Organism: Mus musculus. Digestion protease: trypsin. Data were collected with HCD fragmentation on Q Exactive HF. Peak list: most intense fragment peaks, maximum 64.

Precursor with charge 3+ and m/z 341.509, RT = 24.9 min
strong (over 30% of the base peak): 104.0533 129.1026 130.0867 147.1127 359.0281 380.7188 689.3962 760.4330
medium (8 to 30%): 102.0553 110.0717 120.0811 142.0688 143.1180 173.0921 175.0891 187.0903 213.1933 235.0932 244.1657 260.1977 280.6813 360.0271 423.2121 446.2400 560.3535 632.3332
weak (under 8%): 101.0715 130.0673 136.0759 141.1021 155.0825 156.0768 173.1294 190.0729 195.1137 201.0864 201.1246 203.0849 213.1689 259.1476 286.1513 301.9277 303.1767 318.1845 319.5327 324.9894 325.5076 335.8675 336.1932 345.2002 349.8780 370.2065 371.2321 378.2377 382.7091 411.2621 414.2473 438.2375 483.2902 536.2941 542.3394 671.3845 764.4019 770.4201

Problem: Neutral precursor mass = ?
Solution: It comes to 1021.505 Da, via (m/z − 1.00728) × 3.

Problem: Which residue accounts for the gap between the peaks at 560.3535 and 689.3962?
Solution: Difference 129.0427, in line with glutamate (E) (residue mass 129.0426).

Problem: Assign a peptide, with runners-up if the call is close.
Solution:
1. MMAEIRGSK (near certain)

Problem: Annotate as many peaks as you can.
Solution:
- 147.1127: y1 +K
- 560.3535: y5
- 280.6813: y5^2
- 689.3962: y6 +E
- 345.2002: y6^2
- 760.4330: y7 +A
- 380.7188: y7^2
- 446.2400: y8^2 +M
- 129.1026: y1-H2O
- 130.0867: y1-NH3
- 542.3394: y5-H2O
- 671.3845: y6-H2O
- 336.1932: y6-H2O^2
- 235.0932: a2
- 173.0921: int. AE-CO
- 175.0891: int. MA-CO
- 201.0864: int. AE
- 203.0849: int. MA
- 414.2473: int. IRGS
- 102.0553: imm E
- 104.0533: imm M